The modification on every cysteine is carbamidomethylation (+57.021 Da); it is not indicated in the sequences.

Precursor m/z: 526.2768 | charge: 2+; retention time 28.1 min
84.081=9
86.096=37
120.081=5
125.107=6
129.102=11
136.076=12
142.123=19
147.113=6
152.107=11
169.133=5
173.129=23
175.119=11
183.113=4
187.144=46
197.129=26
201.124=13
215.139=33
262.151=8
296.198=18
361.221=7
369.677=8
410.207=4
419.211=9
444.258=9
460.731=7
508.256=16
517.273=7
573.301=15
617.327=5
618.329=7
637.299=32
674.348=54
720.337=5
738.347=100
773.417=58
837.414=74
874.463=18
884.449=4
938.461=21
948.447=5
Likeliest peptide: LTVTEM(ox)VSR
ID confidence: 0.99
PTMs: oxidation on M6
Error: +1.0 ppm
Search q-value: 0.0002
From protein: Uncharacterized protein (KIW84_073526, A0A9D4ZVQ1)
Location: 245-253
Order not fixed by the main ion series: none
What each peak is: Imm-L/I 86.10, internal TV-CO 173.13, y1 175.12, internal TV-H2O 183.11, a2 187.14, b2-H2O 197.13, internal TV 201.12, b2 215.14, y2 262.15, b3-H2O 296.20, y3 361.22, y6 2+ 369.68, y7-H2O 2+ 410.21, y7 2+ 419.21, y4-CH4SO 444.26, y8-H2O 2+ 460.73, y4 508.26, precursor-H2O 2+ 517.27, y5-CH4SO 573.30, y5 637.30, y6-CH4SO 674.35, y6-H2O 720.34, y6 738.35, y7-CH4SO 773.42, y7 837.41, y8-CH4SO 874.46, y8 938.46

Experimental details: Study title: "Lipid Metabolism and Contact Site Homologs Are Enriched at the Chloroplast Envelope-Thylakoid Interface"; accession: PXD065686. The sample derives from Lathyrus oleraceus. Sample details: material: chloroplast membrane fraction; extract: sucrose gradient membrane fraction, in-gel tryptic digest. Proteins were subjected to digestion with trypsin. Spectra were acquired on Orbitrap Eclipse.